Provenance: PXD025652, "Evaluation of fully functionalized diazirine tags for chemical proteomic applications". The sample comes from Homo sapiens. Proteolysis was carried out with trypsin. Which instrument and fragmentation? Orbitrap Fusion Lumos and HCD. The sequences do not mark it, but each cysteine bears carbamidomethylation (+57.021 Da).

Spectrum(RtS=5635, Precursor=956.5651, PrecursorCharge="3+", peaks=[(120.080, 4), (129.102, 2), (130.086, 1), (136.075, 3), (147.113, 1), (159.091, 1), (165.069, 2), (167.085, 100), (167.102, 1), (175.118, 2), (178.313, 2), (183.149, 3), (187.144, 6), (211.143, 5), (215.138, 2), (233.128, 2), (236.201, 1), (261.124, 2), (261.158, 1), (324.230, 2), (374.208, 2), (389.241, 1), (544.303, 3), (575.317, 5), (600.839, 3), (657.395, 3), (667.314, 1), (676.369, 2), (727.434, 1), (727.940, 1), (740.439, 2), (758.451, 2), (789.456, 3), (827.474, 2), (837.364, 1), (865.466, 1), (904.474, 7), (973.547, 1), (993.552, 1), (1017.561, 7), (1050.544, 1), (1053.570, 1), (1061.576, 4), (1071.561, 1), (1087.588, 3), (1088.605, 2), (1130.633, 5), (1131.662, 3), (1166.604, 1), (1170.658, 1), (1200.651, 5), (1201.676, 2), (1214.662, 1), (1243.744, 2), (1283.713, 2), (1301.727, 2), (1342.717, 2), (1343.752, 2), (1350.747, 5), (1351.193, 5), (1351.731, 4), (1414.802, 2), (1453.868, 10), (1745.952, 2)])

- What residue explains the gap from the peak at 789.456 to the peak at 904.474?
  A residue mass of 115.027, that of aspartate (D), matches the observed gap of 115.018.

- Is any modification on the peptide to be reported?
  The answer is no.

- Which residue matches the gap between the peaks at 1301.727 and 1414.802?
  The two peaks differ by 113.075; this matches leucine or isoleucine (L/I), residue mass 113.084.

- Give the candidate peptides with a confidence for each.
  - TIPYLGLLTSQNLPLLLLDLTWLEK | very likely

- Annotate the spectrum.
  y1-18 129.10
y1-17 130.09
immonium Y 136.08
y1 147.11
immonium W 159.09
a2 187.14
b2 215.14
internal LPL 324.23
internal IPY 374.21
y3 389.24
y4 575.32
internal PYLGLL 657.40
y5 676.37
y12^2 727.43
y12^2 isotope 727.94
b7-18 740.44
b7 758.45
y6 789.46
y7 904.47
y8 1017.56
y9 1130.63
y20-18^2 1131.66
b11-17 1170.66
y10 1243.74
b12-18 1283.71
b12 1301.73
b13 1414.80
y12 1453.87

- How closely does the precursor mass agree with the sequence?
  The theoretical m/z is 956.5559, which gives an error of +9.6 ppm.

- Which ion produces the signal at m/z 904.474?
  The ion observed at m/z 904.474 is y7. It represents the last 7 residues (DLTWLEK), charge 1+.

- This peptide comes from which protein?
  NADH-ubiquinone oxidoreductase chain 5 (MT-ND5, P03915), residues 536 to 560.

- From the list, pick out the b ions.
  b2, b7, b12 and b13.